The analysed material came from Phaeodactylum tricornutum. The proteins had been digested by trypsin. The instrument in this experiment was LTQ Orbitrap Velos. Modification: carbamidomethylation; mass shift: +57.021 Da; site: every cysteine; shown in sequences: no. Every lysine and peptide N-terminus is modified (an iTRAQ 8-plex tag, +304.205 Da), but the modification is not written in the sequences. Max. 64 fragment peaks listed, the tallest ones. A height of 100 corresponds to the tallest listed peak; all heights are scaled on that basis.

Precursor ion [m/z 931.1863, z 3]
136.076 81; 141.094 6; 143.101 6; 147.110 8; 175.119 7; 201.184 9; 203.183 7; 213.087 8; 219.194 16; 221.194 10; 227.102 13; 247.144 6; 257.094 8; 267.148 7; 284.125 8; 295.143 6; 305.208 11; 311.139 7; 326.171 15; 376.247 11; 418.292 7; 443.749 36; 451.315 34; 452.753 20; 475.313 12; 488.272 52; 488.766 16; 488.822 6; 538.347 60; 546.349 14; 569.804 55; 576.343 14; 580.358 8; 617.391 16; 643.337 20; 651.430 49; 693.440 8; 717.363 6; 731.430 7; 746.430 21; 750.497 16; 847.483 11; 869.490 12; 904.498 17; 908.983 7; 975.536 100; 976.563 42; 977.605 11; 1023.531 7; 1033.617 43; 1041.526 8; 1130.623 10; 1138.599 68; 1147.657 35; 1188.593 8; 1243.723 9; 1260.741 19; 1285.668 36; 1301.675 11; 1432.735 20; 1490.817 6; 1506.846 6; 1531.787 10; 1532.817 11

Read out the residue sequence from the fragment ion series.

The precursor sits at m/z 931.1863 with charge 3+, so the neutral mass is 2790.537 Da.

y-ion series, C-terminus onward, starting at 19.018 (water plus a proton):
y1 451.315: +432.297 = K(+304.21)
y2 538.347: +87.032 = S
y3 651.430: +113.083 = L/I
y4 750.497: +99.067 = V
y? 1033.617: +283.120 = a gap that could be P + W
y? 1147.657: +114.040 = N
y? 1260.741: +113.084 = L/I
Remaining mass between the last y ion and MH+: 1530.80 = a gap (residues unknown)

b ladder, read from the N-terminal end, beginning with a proton (1.007):
b1 376.247: +375.240 = A with the terminal +304.21
b2 475.313: +99.066 = V
b3 546.349: +71.036 = A
b4 617.391: +71.042 = A
b5 746.430: +129.039 = E
b6 847.483: +101.053 = T
b7 904.498: +57.015 = G
b8 975.536: +71.038 = A
b9 1138.599: +163.063 = Y
b10 1285.668: +147.069 = F
b11 1432.735: +147.067 = F
b12 1531.787: +99.052 = V

So far the sequence reads AVAAETGAYFFVLN[gap 283.120]VLSK, with masses in place of the unread parts. L stands for leucine or isoleucine, which have the same mass.

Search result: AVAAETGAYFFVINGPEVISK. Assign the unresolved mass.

- GPE: calculated 283.117, observed 283.120
Its calculated mass is 2790.542 Da, and the precursor gives 2790.537.

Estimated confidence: very strong, 99%
Explained peaks:
Y immonium: 136.08
internal-PE: 227.10
internal-FV: 247.14
internal-FF-CO: 267.15
internal-GPE: 284.13
internal-FF: 295.14
cleaved tag: 305.21
internal-YF: 311.14
internal-PEV: 326.17
b1: 376.25
y1: 451.32
b2: 475.31
y2: 538.35
b3: 546.35
b4: 617.39
y3: 651.43
b5: 746.43
y4: 750.50
b6: 847.48
b7: 904.50
b8: 975.54
y7: 1033.62
y8-NH3: 1130.62
b9: 1138.60
y8: 1147.66
y9-NH3: 1243.72
y9: 1260.74
b10: 1285.67
b11: 1432.74
b12: 1531.79